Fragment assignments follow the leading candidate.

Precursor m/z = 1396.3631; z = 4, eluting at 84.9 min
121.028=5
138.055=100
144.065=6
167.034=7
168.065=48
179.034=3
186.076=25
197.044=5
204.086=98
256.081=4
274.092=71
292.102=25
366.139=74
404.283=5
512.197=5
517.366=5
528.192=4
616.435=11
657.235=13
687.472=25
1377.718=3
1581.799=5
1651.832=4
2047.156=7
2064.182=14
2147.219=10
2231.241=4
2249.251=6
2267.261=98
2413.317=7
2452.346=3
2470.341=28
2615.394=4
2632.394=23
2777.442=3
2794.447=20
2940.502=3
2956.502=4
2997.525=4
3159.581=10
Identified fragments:
y10	1377.718
b1 +(+304.21)-V	404.283
b2 +L	517.366
b3 +V	616.435
b4 +A	687.472
ox HexNAc fragment	138.055
ox HexNAc fragment	144.065
ox HexNAc-2H2O	168.065
ox HexNAc-H2O	186.076
ox HexNAc	204.086
ox NeuAc-H2O	274.092
ox NeuAc	292.102
ox HexHexNAc	366.139
ox HexHexNAcFuc	512.197
ox Hex2HexNAc	528.192
ox HexHexNAcNeuAc	657.235
Y0	2064.182
Y1	2267.261
Y1+Fuc	2413.317
Y2	2470.341
Y3	2632.394
Y4	2794.447
Y5	2956.502
Candidates, best first: {"(+304.21)-VLVAPPSEEANTTK(+304.21), glycosylated (about 3518 Da of glycan, composition uncertain)": "90%"}

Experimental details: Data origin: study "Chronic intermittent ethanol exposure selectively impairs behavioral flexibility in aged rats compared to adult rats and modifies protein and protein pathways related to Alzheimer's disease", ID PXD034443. The sample was obtained from Rattus norvegicus. The sample: material: hippocampus; time: young adult (8 weeks old at start); tmt mix: ethanol gavage and water gavage rats; fraction: 20. The proteins were cleaved with trypsin. Instrument = Q Exactive HF.